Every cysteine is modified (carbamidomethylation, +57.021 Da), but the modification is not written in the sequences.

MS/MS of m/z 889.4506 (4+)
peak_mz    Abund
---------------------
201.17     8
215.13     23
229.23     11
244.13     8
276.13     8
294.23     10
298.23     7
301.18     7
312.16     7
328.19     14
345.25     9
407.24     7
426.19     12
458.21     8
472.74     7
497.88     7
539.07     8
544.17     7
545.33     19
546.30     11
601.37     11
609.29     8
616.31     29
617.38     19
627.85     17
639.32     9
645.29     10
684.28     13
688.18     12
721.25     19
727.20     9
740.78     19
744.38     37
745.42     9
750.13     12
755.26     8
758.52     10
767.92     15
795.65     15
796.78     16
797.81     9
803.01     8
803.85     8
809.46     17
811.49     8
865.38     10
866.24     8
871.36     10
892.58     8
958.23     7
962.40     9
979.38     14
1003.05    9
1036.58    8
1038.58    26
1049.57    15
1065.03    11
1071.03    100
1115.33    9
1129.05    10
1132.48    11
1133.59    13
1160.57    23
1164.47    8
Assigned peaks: y3 (345.25) | y4 (458.21) | y5 (545.33) | y6 (616.31) | y7 (744.38) | y9 (962.40) | y10 (1049.57) | y11 (1164.47) | y20 2+ (1129.05) | b2 (215.13) | b6 (639.32) | b29 3+ (1071.03) | a8 (811.49) | b3-H2O or y3-NH3 (328.19) | y16 2+ or b23 3+ (865.38) | y7 iso1 (745.42)
Candidate sequences: {"LTMPPVISDTEDHYILHPSMIDSAFQASIGLR": "90%"}
Theoretical neutral mass: 3553.7585 Da
Backbone bonds with an ion: 11 of 31
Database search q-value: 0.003
Protein match: Polyketide synthase PksL (pksL, Q05470)
Taxon: Bacillus subtilis

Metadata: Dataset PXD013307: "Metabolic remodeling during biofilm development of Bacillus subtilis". Source species: Bacillus subtilis subsp. subtilis NCIB 3610 = ATCC 6051 = DSM 10. Proteins were cut into peptides with trypsin. Fragmentation type: HCD. Fragment m/z values are accurate only to about 0.5.